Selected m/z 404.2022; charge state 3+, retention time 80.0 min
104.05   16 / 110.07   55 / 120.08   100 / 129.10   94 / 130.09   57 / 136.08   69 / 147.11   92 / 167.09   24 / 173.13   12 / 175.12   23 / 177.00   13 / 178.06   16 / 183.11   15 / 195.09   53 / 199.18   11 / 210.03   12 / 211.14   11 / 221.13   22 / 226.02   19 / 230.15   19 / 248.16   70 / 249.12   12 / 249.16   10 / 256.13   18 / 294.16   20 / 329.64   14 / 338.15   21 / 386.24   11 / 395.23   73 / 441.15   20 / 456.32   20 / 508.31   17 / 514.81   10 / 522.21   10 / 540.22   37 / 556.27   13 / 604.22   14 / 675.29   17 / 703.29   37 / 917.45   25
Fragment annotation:
y1 +K	147.11
y2 +T	248.16
y3 +F	395.23
y4 +L	508.31
y7 +MDY	917.45
y9++ +GH	556.27
b3 +VGH	294.16
b5 +MD	540.22
b6 +Y	703.29
y1-NH3	130.09
y2-H2O	230.15
b5-H2O	522.21
a2	129.10
a6	675.29
int. GH-CO	167.09
int. GH	195.09
int. FT-CO	221.13
int. FT	249.12
int. GHMD	441.15
immonium M	104.05
immonium H	110.07
immonium F	120.08
immonium Y	136.08
Proposed peptides: {"VGHMDYLFTK": 0.99}
Mods: none
Chemical formula: C56H83N13O15S
Backbone bonds with an ion: 7 of 9
Protein's organism: Mus musculus
Observed mass: 1209.585 Da
Order taken from the database: G2-H3, M4-D5

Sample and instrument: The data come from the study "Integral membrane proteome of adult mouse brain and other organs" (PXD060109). Biological source: Mus musculus. Experimental condition: genotype: wild type; material: bladder; extract: integral membrane fraction (carbonate-extracted); time: adult. Protease: trypsin.